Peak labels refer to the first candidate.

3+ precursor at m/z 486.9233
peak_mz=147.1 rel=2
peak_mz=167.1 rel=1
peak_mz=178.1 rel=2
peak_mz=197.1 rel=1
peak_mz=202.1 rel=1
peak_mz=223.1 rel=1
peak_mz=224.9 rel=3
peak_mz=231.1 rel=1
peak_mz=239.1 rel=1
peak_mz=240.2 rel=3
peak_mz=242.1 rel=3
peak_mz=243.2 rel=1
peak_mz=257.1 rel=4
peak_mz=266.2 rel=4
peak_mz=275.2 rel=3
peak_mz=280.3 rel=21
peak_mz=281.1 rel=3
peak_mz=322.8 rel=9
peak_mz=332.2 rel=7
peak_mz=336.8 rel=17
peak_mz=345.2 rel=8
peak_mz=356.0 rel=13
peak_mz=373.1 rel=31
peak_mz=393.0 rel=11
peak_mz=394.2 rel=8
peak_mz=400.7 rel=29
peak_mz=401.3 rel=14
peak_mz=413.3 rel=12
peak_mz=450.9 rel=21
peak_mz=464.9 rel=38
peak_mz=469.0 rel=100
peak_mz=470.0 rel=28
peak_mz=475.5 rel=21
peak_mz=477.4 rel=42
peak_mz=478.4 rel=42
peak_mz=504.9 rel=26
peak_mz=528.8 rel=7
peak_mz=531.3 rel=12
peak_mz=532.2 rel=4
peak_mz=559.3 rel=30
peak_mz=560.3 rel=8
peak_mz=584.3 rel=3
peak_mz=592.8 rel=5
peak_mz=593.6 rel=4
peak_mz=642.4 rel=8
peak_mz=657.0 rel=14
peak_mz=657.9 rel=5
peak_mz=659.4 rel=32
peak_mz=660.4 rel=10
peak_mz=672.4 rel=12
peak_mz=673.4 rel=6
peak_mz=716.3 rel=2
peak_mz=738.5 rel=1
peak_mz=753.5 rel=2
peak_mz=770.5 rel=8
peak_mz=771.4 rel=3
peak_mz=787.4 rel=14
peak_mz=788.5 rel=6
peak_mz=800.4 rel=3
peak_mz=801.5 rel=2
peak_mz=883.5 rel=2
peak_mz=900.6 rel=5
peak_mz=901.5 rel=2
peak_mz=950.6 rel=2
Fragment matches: 275.2 [y2 +QK]; 531.3 [y4 +QQ]; 266.2 [y4^2]; 659.4 [y5 +Q]; 787.4 [y6 +Q]; 900.6 [y7 +I]; 450.9 [y7^2]; 332.2 [b2 +H[Carbamidomethyl]H]; 559.3 [b4 +VQ]; 280.3 [b4^2]; 672.4 [b5 +I]; 336.8 [b5^2]; 800.4 [b6 +Q]; 400.7 [b6^2]; 464.9 [b7^2 +Q]; 528.8 [b8^2 +Q]; 592.8 [b9^2 +Q]; 657.0 [b10^2 +Q]; 257.1 [y2-18]; 642.4 [y5-17]; 413.3 [b3-18]; 532.2 [y4+i]; 560.3 [b4+i]; 660.4 [y5+i]; 673.4 [b5+i]; 788.5 [y6+i]; 901.5 [y7+i]
Peptide matches:
  H[Carbamidomethyl]HVQIQQQQQK	unlikely
  HH[Carbamidomethyl]VQIQQQQQK	unlikely
  [Carbamidomethyl]-HHVQIQQQQQK	unlikely
The fragments leave the site open.

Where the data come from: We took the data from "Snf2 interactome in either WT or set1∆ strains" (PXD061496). Sample species: Saccharomyces cerevisiae. The sample: material: Snf2-GFP affinity purification; extract: GFP nanobody pull-down, in-gel trypsin digest. Protein digestion was performed with trypsin. Acquisition was done on Orbitrap Fusion. MS2 resolution: low (0.5 m/z tolerance).